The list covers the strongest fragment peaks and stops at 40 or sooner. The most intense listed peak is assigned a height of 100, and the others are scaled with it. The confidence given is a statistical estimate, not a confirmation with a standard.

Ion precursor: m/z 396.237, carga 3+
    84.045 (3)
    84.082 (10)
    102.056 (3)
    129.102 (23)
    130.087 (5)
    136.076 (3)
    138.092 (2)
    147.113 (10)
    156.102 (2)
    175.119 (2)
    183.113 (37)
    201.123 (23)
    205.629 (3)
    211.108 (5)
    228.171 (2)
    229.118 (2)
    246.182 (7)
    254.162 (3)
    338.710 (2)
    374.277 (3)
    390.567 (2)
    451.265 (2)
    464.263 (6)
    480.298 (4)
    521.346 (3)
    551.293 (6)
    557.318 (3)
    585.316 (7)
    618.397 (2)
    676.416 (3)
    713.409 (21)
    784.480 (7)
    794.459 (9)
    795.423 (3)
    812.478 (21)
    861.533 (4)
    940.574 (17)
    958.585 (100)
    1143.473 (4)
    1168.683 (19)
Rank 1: EVPRSPFKVK, confident
Elemental formula: C55H91N15O14
Explained intensity: 68%
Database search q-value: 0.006
Source protein: Filamin-A (FLNA, P21333)
Position in protein: 1529-1538
Species: Homo sapiens
Observed mass: 1185.689 Da
Stretches of unproven order: E1-V2, R4-S5
What each peak is: immonium E-H2O at 84.045, immonium K-NH3 at 84.082, a1 at 102.056, y1-H2O at 129.102, y1-NH3 at 130.087, y1 at 147.113, a2 at 201.123, b2-H2O at 211.108, y2-H2O at 228.171, b2 at 229.118, y2 at 246.182, int PR at 254.162, y3 at 374.277, b4-H2O at 464.263, y4 at 521.346, b5-H2O at 551.293, int PRSPF at 585.316, y5 at 618.397, int PRSPFK at 713.409, b7-H2O at 795.423, y7 at 861.533, y8-H2O at 940.574, y8 at 958.585

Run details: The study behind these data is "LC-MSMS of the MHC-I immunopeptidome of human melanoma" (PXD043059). The sample is from Homo sapiens. Recorded for this sample: extract: MHC class I immunoprecipitated peptides. Digestion enzyme: none used. Instrument = orbitrap.